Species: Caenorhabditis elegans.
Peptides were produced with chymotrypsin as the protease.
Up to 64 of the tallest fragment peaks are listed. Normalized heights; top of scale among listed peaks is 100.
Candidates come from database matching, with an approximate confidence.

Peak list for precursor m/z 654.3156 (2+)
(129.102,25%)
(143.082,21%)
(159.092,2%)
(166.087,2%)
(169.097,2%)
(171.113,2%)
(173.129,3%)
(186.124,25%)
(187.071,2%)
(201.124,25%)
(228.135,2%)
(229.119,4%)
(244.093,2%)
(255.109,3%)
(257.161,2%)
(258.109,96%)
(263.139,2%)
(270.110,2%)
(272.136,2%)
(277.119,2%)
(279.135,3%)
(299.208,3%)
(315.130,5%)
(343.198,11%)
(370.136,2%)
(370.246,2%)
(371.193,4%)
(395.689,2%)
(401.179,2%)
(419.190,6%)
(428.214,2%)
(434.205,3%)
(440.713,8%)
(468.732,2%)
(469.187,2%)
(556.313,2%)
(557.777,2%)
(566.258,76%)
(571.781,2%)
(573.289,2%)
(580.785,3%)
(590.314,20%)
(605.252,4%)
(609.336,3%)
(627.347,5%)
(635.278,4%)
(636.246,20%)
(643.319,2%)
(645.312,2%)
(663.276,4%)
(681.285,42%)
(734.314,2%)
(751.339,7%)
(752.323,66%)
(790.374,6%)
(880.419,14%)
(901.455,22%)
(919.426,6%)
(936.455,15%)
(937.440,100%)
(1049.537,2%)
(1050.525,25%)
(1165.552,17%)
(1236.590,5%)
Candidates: {"AADIGKAN[Deamidated]DREF": "99%"}
Modified residues: deamidation on N8
Molecular formula: C55H86N16O21
What each peak is: 166.087 (y1), 566.258 (y4), 681.285 (y5), 752.323 (y6), 880.419 (y7), 440.713 (y7(2+)), 937.440 (y8), 1050.525 (y9), 1165.552 (y10), 1236.590 (y11), 143.082 (b2), 258.109 (b3), 371.193 (b4), 428.214 (b5), 556.313 (b6), 627.347 (b7), 571.781 (b11(2+)), 277.119 (y2-H2O), 434.205 (y3-NH3), 663.276 (y5-H2O), 734.314 (y6-H2O), 919.426 (y8-H2O), 609.336 (b7-H2O), 343.198 (a4), 645.312 (p-H2O(2+)), 171.113 (int(IG)), 186.124 (int(GK)), 187.071 (int(AD)), 201.124 (int(DI-CO)), 229.119 (int(DI)), 257.161 (int(GKA)), 272.136 (int(DR)), 299.208 (int(IGK)), 370.246 (int(IGKA)), 401.179 (int(DRE))